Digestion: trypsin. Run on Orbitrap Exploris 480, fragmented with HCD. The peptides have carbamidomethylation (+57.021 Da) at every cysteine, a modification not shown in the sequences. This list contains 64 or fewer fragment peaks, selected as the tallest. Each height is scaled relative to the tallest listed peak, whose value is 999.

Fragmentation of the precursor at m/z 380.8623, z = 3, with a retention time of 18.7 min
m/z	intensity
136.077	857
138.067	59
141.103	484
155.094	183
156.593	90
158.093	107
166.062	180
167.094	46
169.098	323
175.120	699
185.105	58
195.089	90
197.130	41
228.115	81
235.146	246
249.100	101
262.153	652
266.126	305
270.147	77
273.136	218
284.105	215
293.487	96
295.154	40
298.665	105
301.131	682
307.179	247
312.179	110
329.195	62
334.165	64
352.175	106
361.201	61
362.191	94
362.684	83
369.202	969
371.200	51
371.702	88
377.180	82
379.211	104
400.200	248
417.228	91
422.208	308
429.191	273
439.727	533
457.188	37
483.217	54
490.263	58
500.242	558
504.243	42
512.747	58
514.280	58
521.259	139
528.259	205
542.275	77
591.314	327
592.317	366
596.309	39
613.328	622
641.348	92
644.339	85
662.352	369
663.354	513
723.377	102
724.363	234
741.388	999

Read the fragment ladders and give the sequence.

Converting the precursor at m/z 380.8623 (3+) to neutral mass gives 1139.565 Da.

With water plus a proton (19.018) as the starting point, the y ladder from the C-terminus reads:
y1 175.120: +156.102 = R
y2 312.179: +137.059 = H
y3 369.202: +57.023 = G
y4 500.242: +131.040 = M
y5 613.328: +113.086 = L/I
y6 741.388: +128.060 = Q
Step from the last y ion to MH+: 399.18 = an unassigned stretch

Stepping through the b ions from the N-terminus, beginning from a proton (1.007):
b ion 400.200: +399.193 = an unassigned stretch
b ion 528.259: +128.059 = Q
b ion 641.348: +113.089 = L/I

Result: (399.193 Da)QLMGHR, incomplete where a mass is shown. Any L could be I.

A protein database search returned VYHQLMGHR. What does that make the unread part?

- VYH: calculated 399.191, observed 399.193
The whole peptide comes to 1139.566 Da, against 1139.565 measured.

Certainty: 0.99
Ion assignments: 136.08: immonium Y, 156.59: y2^2, 158.09: y1-NH3, 167.09: GH-CO internal, 175.12: y1, 185.11: y3^2, 195.09: GH internal, 235.15: a2, 266.13: HQ internal, 273.14: YH-CO internal, 293.49: y7^3, 295.15: y2-NH3, 301.13: YH internal, 312.18: y2, 352.18: y3-NH3, 362.68: y6-NH3^2, 369.20: y3, 371.20: y6^2, 379.21: HQL internal, 400.20: b3, 429.19: YHQ internal, 439.73: y7^2, 483.22: y4-NH3, 500.24: y4, 512.75: y8-NH3^2, 521.26: y8^2, 528.26: b4, 542.28: YHQL internal, 613.33: y5, 641.35: b5, 724.36: y6-NH3, 741.39: y6